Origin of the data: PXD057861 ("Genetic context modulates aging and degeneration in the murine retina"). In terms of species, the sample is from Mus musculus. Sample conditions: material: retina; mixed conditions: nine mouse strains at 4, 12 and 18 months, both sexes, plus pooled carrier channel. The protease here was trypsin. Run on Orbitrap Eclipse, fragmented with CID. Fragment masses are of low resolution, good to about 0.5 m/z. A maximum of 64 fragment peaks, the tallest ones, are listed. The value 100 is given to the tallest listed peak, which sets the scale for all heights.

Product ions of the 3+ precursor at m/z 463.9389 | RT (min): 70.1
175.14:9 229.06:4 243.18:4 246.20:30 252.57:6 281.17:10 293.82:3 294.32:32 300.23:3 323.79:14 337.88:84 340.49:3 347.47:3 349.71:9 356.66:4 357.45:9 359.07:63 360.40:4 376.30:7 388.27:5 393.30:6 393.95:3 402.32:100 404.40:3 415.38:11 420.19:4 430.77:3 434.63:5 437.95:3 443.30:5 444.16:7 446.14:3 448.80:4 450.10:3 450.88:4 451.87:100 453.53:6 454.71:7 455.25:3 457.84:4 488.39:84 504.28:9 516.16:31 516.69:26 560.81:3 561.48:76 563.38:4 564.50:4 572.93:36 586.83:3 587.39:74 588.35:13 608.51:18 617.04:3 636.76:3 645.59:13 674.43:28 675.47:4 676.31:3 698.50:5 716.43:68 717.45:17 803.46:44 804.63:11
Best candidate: [TMTpro]-AQGLEVELAR, very strong
Elemental formula: C54[13C]7H105N15[15N]2O19 | Theoretical neutral mass: 1388.7948 Da | Precursor error: +0.0 ppm | Explained intensity: 83% | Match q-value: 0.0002 | Source protein: Rootletin (Crocc, Q8CJ40) | Protein's organism: Mus musculus | Observed mass: 1388.795 Da | Residues the ladder does not order: none
Fragment matches:
175.14 9 y1
229.06 4 unknown
243.18 4 unknown
246.20 30 y2
252.57 6 unknown
281.17 10 b3^2
293.82 3 unknown
294.32 32 y5^2
300.23 3 unknown
323.79 14 unknown
337.88 84 b4^2
340.49 3 unknown
347.47 3 unknown
349.71 9 y6-18^2
356.66 4 unknown
357.45 9 unknown
359.07 63 y6^2
360.40 4 unknown
376.30 7 b1
388.27 5 unknown
393.30 6 unknown
393.95 3 unknown
402.32 100 b5^2
404.40 3 unknown
415.38 11 y7^2
420.19 4 unknown
430.77 3 unknown
434.63 5 unknown
437.95 3 unknown
443.30 5 unknown
444.16 7 unknown
446.14 3 unknown
448.80 4 unknown
450.10 3 unknown
450.88 4 unknown
451.87 100 b6^2
453.53 6 unknown
454.71 7 unknown
455.25 3 unknown
457.84 4 unknown
488.39 84 y4
504.28 9 b2
516.16 31 b7^2
516.69 26 unknown
560.81 3 unknown
561.48 76 b3
563.38 4 unknown
564.50 4 unknown
572.93 36 b8^2
586.83 3 unknown
587.39 74 y5
588.35 13 y5 M+1
608.51 18 b9^2
617.04 3 unknown
636.76 3 unknown
645.59 13 unknown
674.43 28 b4
675.47 4 b4 M+1
676.31 3 unknown
698.50 5 unknown
716.43 68 y6
717.45 17 y6 M+1
803.46 44 b5
804.63 11 b5 M+1